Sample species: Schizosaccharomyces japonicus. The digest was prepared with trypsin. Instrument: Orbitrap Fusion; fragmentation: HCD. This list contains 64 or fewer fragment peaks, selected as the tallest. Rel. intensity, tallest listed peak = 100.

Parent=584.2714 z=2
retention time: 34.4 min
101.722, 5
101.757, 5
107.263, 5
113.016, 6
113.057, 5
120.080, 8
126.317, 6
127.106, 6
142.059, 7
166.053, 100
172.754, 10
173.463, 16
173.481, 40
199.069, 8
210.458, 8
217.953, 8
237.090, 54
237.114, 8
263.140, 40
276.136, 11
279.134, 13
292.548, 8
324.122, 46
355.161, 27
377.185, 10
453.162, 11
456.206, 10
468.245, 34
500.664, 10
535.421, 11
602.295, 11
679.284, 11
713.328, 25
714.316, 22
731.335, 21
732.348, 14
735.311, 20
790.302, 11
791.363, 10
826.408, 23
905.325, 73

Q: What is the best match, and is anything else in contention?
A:
* QFTPQEISAM(+15.99) (0.99)

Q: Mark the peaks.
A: y1 = 166.053; y2 = 237.090; y3 = 324.122; PQEI internal = 468.245; PQE internal = 355.161; b6-H2O = 713.328; b7-H2O = 826.408; b6-NH3 = 714.316; b6 = 731.335; b2 = 276.136; b5 = 602.295; b3 = 377.185; y7 = 791.363; imm. F = 120.080